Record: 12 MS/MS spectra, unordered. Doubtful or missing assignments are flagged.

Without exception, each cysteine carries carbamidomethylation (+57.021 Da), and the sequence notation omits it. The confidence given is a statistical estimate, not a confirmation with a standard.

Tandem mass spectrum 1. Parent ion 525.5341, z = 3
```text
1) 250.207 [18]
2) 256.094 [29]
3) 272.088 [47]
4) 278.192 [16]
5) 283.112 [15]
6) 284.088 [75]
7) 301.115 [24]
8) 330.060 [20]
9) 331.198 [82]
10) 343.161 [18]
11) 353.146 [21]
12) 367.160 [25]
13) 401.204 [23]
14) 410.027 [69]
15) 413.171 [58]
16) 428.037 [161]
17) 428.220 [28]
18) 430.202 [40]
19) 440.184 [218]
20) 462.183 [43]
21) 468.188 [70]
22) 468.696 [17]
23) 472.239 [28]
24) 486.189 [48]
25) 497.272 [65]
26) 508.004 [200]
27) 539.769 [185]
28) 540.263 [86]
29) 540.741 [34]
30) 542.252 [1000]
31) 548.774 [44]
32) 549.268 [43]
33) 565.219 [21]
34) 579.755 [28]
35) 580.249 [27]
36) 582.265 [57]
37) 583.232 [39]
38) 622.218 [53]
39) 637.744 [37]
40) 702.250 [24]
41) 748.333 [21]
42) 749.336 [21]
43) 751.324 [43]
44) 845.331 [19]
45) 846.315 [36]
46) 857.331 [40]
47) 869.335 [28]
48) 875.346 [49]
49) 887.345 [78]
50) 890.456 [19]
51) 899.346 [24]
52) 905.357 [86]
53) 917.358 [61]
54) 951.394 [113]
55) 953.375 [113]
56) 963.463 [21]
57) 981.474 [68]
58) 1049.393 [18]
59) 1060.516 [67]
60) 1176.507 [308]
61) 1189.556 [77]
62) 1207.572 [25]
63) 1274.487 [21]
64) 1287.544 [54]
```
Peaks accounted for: 331.198 (y(3)+), 1274.487 (y(11)+), 637.744 (y(11)++), 301.115 (b(3)+), 401.204 (y(4)-NH3+), 497.272 (y(5)-H2O+), 428.220 (y(8)-H3PO4++), 468.696 (y(8)-NH3++), 1176.507 (y(11)-H3PO4+), 284.088 (b(3)-NH3+)
Match: GNEPGS[+79.9663]DRS[+79.9663]PSPSK
Confidence: very low, 25%
Close rivals: GNEPGS[+79.9663]DRSPS[+79.9663]PSK (very low, 20%); GNEPGSDRS[+79.9663]PS[+79.9663]PSK (very low, 15%)
Too few site-determining ions to place the modification firmly.

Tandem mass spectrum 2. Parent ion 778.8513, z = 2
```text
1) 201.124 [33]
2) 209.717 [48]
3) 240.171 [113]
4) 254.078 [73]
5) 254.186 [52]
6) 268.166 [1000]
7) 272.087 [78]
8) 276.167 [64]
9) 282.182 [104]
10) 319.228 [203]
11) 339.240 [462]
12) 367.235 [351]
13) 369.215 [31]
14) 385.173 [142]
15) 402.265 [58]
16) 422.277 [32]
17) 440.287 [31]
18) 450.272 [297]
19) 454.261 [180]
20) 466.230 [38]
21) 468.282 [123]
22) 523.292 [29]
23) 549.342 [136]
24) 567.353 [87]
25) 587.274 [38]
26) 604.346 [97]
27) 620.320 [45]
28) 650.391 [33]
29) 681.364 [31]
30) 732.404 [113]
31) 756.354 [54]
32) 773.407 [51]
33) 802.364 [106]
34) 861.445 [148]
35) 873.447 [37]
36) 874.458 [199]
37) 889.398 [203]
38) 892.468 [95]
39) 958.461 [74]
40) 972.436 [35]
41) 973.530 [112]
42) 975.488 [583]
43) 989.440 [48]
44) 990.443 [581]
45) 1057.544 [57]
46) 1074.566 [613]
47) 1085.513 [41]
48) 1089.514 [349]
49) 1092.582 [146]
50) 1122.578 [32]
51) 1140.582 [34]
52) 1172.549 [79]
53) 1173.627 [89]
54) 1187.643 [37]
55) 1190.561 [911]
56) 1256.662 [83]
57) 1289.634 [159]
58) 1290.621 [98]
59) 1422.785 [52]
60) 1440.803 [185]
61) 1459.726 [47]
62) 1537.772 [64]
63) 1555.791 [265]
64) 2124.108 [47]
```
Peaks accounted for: 276.167 (y(2)+), 604.346 (y(5)+), 732.404 (y(6)+), 861.445 (y(7)+), 975.488 (y(8)+), 1074.566 (y(9)+), 1187.643 (y(10)+), 958.461 (y(8)-NH3+), 1057.544 (y(9)-NH3+), 1256.662 (y(11)-H3PO4+), 272.087 (b(3)-H3PO4+), 385.173 (b(4)-H3PO4+)
Match: DSS[+79.9663]LVNEQSQITR
Confidence: low, 60%
Close rivals: DS[+79.9663]SLVNEQSQITR (low, 40%)
Too few site-determining ions to place the modification firmly.

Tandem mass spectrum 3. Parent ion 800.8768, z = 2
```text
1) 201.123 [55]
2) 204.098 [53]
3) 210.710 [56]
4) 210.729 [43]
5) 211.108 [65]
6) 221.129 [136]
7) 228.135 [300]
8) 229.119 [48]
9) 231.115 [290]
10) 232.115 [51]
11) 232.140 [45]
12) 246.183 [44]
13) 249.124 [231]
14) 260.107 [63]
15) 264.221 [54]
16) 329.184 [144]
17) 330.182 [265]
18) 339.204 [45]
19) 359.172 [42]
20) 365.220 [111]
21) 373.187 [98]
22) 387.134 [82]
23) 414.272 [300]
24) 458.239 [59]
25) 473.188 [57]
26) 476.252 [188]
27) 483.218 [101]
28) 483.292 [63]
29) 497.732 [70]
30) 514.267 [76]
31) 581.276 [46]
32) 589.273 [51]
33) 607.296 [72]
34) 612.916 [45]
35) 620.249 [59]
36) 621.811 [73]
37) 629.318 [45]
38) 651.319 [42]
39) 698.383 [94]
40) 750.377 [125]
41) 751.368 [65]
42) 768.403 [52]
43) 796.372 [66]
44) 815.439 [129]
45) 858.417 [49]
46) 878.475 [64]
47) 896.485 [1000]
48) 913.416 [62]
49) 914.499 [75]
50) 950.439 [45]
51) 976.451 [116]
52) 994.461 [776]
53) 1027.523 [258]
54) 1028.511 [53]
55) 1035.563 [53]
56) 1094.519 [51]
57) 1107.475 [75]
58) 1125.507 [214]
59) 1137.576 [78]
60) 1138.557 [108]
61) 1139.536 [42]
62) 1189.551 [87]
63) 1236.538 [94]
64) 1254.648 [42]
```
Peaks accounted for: 246.183 (y(2)+), 414.272 (y(4)+), 581.276 (y(5)+), 796.372 (y(7)+), 994.461 (y(9)+), 497.732 (y(9)++), 1125.507 (y(10)+), 249.124 (b(2)+), 476.252 (b(4)+), 607.296 (b(5)+), 483.292 (y(5)-H3PO4+), 698.383 (y(7)-H3PO4+), 896.485 (y(9)-H3PO4+), 976.451 (y(9)-H2O+), 1027.523 (y(10)-H3PO4+), 1107.475 (y(10)-H2O+), 514.267 (y(10)-H3PO4++), 1236.538 (y(11)-NH3+), 1254.648 (y(12)-H3PO4+), 231.115 (b(2)-H2O+), 330.182 (b(3)-H2O+), 458.239 (b(4)-H2O+), 589.273 (b(5)-H2O+), 221.129 (a(2)+), 201.123 (internal TV), 228.135 (internal VQ), 260.107 (internal QM), 329.184 (internal TVQ)
Match: FTVQMPTSQS[+79.9663]PAVK
Confidence: high, 98%

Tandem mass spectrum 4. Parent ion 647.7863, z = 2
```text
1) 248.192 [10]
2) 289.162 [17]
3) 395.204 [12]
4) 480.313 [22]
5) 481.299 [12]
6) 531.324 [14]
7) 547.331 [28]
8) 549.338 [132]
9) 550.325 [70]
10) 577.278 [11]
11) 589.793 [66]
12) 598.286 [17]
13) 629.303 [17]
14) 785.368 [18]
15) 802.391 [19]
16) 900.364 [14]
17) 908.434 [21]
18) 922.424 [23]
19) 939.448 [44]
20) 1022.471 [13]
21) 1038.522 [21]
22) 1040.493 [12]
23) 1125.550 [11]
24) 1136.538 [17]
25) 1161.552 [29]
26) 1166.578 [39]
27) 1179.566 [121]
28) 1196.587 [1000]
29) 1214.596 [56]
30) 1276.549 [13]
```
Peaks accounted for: 289.162 (y(2)+), 900.364 (y(8)+), 395.204 (b(4)+), 629.303 (y(6)-NH3+), 802.391 (y(8)-H3PO4+), 939.448 (y(9)-H3PO4+), 1038.522 (y(10)-H3PO4+), 1125.550 (y(11)-H3PO4+), 908.434 (b(10)-H3PO4+), 1022.471 (b(11)-H3PO4+)
Match: ASVHS[+79.9663]SGRGSNR
Confidence: low, 40%
Close rivals: ASVHSS[+79.9663]GRGSNR (very low, 35%); ASVHSSGRGS[+79.9663]NR (very low, 15%)
Too few site-determining ions to place the modification firmly.

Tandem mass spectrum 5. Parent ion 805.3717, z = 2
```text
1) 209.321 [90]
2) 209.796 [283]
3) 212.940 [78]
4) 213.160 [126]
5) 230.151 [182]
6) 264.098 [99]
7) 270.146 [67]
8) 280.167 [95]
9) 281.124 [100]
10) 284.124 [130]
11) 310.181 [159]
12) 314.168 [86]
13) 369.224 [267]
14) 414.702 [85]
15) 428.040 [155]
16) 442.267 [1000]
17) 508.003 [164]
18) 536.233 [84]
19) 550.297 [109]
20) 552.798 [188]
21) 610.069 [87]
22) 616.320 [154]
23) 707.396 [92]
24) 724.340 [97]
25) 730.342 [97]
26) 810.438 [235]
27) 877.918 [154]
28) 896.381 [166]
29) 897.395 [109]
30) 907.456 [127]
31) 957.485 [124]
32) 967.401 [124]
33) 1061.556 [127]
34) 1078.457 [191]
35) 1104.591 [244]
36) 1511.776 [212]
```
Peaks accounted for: 442.267 (y(4)+), 724.340 (y(6)+), 896.381 (y(8)+), 967.401 (y(9)+), 213.160 (b(2)+), 230.151 (y(2)-H2O+), 1078.457 (y(10)-H2O+), 310.181 (b(3)-H2O+)
Match: VLDSVEAGDTT[+79.9663]PPTK
Confidence: medium, 70%
Close rivals: VLDSVEAGDT[+79.9663]TPPTK (very low, 15%)
Too few site-determining ions to place the modification firmly.

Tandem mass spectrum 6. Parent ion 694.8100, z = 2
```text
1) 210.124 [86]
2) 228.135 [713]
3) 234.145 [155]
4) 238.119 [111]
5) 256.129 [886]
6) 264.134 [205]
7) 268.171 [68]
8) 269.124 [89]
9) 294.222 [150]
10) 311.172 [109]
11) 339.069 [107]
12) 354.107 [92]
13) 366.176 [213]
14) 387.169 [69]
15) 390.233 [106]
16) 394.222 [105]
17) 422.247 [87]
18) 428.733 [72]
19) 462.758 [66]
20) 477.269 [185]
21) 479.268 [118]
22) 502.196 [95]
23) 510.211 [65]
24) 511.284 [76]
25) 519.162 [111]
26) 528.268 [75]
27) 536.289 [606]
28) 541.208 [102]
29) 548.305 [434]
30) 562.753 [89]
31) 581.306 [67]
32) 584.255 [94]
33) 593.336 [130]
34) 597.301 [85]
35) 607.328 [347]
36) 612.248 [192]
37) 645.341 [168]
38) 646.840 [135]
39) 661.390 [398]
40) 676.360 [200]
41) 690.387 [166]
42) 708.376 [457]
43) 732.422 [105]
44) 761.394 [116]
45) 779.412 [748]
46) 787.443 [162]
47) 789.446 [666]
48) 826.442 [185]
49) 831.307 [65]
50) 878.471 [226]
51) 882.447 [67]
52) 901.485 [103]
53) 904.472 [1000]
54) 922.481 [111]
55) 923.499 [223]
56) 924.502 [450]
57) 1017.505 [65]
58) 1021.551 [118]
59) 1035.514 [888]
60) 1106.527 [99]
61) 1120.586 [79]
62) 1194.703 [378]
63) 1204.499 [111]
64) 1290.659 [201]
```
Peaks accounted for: 234.145 (y(2)+), 390.233 (y(4)+), 477.269 (y(5)+), 548.305 (y(6)+), 661.390 (y(7)+), 732.422 (y(8)+), 789.446 (y(9)+), 904.472 (y(10)+), 1035.514 (y(11)+), 354.107 (b(3)+), 1017.505 (y(11)-H2O+), 256.129 (b(3)-H3PO4+), 387.169 (b(4)-H3PO4+), 502.196 (b(5)-H3PO4+)
Match: SS[+79.9663]VMDGAIASGVSK
Confidence: low, 55%
Close rivals: S[+79.9663]SVMDGAIASGVSK (low, 45%)
Too few site-determining ions to place the modification firmly.

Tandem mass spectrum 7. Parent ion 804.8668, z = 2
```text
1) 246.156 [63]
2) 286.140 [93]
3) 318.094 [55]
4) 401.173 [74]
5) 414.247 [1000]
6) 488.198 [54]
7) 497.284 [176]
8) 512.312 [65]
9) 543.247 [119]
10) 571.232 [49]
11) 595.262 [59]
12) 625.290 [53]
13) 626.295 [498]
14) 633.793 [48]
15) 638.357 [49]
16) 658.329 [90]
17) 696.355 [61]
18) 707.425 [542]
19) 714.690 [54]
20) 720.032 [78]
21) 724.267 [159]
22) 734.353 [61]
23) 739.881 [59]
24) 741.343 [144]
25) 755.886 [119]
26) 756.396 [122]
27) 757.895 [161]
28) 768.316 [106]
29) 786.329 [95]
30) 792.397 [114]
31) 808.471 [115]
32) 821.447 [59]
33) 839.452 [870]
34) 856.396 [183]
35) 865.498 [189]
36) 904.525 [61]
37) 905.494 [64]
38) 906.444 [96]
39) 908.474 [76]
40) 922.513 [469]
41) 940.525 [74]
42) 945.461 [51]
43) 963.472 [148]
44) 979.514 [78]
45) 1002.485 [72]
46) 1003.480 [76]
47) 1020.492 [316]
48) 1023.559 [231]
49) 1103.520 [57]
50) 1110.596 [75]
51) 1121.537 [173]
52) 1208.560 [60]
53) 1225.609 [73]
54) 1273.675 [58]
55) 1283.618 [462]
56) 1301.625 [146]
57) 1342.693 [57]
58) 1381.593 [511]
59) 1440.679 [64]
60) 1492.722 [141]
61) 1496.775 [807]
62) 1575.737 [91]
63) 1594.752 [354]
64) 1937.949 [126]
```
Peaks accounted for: 246.156 (y(2)+), 414.247 (y(4)+), 595.262 (y(5)+), 906.444 (y(8)+), 963.472 (y(9)+), 1020.492 (y(10)+), 1121.537 (y(11)+), 1208.560 (y(12)+), 286.140 (b(3)+), 401.173 (b(4)+), 488.198 (b(5)+), 497.284 (y(5)-H3PO4+), 707.425 (y(7)-H3PO4+), 808.471 (y(8)-H3PO4+), 865.498 (y(9)-H3PO4+), 945.461 (y(9)-H2O+), 922.513 (y(10)-H3PO4+), 1002.485 (y(10)-H2O+), 1023.559 (y(11)-H3PO4+), 1103.520 (y(11)-H2O+), 1110.596 (y(12)-H3PO4+), 1225.609 (y(13)-H3PO4+), 571.232 (b(6)-H2O+), 786.329 (b(9)-H2O+), 755.886 (p-H3PO4++), 318.094 (internal DDS), 1003.480 (y(10)-H2O+ isotope)
Match: GLDDSTGGTPLT[+79.9663]PAAR
Confidence: high, 99%

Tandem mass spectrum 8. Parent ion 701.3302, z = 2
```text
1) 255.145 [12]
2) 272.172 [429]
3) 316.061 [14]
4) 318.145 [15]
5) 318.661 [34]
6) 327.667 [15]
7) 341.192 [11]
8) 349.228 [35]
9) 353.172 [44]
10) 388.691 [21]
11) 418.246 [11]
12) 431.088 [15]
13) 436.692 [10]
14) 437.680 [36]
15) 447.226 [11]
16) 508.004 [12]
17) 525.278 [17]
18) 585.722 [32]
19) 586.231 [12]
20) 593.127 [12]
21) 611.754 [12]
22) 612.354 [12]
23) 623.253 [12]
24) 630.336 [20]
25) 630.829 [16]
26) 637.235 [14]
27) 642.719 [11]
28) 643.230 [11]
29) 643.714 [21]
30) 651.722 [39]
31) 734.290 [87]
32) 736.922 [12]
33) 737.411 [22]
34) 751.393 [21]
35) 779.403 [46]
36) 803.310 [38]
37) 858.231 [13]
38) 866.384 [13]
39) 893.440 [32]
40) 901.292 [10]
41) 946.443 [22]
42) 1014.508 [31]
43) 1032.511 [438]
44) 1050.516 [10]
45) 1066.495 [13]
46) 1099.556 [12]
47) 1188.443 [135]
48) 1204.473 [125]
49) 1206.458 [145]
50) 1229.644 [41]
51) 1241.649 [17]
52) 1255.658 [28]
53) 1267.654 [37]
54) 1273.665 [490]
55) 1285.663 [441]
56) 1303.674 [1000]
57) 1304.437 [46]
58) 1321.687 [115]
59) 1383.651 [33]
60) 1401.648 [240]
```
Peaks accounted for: 272.172 (y(2)+), 623.253 (y(5)+), 866.384 (y(7)+), 1066.495 (y(9)+), 779.403 (b(7)+), 255.145 (y(2)-NH3+), 341.192 (y(3)-H3PO4+), 525.278 (y(5)-H3PO4+), 318.145 (b(3)-H2O+), 1032.511 (b(10)-H3PO4+), 1401.648 (p+)
Match: TSFSLSRPSS[+79.9663]PR
Confidence: fairly high, 90%

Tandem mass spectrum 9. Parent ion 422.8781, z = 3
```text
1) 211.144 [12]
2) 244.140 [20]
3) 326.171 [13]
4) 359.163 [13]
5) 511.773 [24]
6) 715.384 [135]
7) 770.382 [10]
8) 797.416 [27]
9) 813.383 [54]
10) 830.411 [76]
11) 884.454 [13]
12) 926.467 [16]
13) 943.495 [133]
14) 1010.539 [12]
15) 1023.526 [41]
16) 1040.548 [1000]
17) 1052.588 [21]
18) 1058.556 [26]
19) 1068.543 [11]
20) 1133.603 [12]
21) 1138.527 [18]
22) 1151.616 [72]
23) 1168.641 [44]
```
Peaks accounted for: nothing assigned
Match: no peptide assigned

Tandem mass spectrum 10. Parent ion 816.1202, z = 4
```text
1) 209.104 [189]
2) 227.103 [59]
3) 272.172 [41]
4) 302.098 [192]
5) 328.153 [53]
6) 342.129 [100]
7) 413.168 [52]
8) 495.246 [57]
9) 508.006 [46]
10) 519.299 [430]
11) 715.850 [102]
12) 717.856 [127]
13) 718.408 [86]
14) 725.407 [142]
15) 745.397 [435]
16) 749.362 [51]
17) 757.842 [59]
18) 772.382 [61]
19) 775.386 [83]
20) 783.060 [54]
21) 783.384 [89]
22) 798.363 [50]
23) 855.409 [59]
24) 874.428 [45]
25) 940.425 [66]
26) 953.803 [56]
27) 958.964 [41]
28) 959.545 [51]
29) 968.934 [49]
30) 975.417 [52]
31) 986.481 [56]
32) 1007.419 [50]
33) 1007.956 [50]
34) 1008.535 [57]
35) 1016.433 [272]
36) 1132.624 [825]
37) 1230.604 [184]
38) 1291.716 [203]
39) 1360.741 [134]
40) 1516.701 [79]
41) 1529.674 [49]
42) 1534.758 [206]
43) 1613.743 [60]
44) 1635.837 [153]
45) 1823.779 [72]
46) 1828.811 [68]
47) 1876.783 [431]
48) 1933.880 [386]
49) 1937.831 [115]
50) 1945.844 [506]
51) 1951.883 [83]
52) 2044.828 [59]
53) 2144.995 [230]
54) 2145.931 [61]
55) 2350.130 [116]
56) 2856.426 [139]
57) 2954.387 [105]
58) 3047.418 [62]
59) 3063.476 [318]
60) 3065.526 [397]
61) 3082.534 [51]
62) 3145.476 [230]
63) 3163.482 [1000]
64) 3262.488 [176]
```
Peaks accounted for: 272.172 (y(2)+), 725.407 (y(6)+), 1230.604 (y(10)+), 209.104 (b(2)+), 1016.433 (b(19)++), 1132.624 (y(10)-H3PO4+), 1635.837 (y(15)-H3PO4+), 328.153 (b(3)-H2O+), 715.850 (b(14)-H3PO4++), 1933.880 (b(19)-H3PO4+)
Match: HAHS[+79.9663]SSLQQAASRSPSFGDPQLS[+79.9663]PEARPR
Confidence: very low, 15%
Close rivals: HAHSSSLQQAASRS[+79.9663]PSFGDPQLS[+79.9663]PEARPR (very low, 15%); HAHSSS[+79.9663]LQQAASRSPSFGDPQLS[+79.9663]PEARPR (very low, 10%); HAHSS[+79.9663]SLQQAASRSPSFGDPQLS[+79.9663]PEARPR (very low, 10%)
Too few site-determining ions to place the modification firmly.

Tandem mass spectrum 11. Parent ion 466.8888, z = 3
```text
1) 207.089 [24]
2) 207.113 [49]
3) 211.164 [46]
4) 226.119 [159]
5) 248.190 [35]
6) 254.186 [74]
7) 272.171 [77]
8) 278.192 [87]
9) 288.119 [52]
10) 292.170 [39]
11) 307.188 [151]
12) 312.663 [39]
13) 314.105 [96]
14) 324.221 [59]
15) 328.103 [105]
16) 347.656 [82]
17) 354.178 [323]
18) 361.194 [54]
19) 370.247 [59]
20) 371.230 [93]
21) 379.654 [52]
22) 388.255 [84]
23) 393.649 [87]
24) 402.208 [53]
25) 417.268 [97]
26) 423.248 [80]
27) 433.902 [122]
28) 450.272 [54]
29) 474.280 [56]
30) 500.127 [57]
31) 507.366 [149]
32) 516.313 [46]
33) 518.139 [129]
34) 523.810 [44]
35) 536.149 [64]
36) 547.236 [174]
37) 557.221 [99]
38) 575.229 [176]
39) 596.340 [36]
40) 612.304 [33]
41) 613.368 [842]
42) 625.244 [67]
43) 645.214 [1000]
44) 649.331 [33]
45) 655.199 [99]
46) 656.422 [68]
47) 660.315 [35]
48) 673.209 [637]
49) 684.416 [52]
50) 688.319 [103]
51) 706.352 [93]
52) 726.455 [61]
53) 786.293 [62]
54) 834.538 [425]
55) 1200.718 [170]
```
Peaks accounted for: 388.255 (y(3)+), 516.313 (y(4)+), 613.368 (y(5)+), 307.188 (y(5)++), 726.455 (y(6)+), 536.149 (b(5)+), 673.209 (b(6)+), 786.293 (b(7)+), 393.649 (b(7)++), 370.247 (y(3)-H2O+), 371.230 (y(3)-NH3+), 596.340 (y(5)-NH3+), 207.089 (b(2)-H3PO4+), 518.139 (b(5)-H2O+), 575.229 (b(6)-H3PO4+), 655.199 (b(6)-H2O+), 288.119 (b(6)-H3PO4++), 328.103 (b(6)-H2O++), 688.319 (b(7)-H3PO4+), 645.214 (a(6)+), 354.178 (internal PQQ)
Match: HS[+79.9663]GSSHLPQQLK
Confidence: fairly high, 95%

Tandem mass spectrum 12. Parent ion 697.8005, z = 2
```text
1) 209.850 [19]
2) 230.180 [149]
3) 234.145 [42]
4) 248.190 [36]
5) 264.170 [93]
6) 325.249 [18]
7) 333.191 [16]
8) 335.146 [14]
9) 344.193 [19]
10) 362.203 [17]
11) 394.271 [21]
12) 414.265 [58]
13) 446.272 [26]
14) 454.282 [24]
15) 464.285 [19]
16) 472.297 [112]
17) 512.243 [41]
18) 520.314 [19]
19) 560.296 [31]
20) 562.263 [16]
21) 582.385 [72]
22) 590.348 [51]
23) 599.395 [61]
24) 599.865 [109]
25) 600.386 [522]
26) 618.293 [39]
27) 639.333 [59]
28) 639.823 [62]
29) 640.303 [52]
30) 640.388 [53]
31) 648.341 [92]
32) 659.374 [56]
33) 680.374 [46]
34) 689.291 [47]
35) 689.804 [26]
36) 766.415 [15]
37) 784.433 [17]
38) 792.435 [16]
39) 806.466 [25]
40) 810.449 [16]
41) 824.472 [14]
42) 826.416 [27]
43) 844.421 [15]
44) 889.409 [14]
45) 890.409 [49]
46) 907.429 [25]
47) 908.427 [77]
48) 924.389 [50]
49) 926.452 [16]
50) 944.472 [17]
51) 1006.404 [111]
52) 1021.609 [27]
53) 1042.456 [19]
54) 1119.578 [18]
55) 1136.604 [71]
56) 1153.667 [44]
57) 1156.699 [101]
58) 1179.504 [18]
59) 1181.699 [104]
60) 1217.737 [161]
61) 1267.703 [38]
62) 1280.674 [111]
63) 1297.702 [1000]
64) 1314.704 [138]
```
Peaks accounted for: 234.145 (y(2)+), 362.203 (y(3)+), 659.374 (y(6)+), 1179.504 (y(10)+), 344.193 (y(3)-H2O+), 944.472 (y(9)-H3PO4+), 335.146 (b(3)-H2O+), 689.291 (p-NH3++)
Match: QSHSES[+79.9663]PSLQSK
Confidence: low, 55%
Close rivals: QSHS[+79.9663]ESPSLQSK (very low, 30%)
Too few site-determining ions to place the modification firmly.

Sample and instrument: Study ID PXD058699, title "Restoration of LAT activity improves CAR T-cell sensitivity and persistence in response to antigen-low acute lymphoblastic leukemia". Taxon: Homo sapiens. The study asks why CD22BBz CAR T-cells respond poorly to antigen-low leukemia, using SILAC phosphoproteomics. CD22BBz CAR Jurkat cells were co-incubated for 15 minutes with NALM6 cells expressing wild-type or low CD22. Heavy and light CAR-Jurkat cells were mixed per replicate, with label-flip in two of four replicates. The sample was digested using trypsin. The data come from Q Exactive HF-X. Where isotope peaks gave a fragment's charge, it was converted to its singly charged m/z.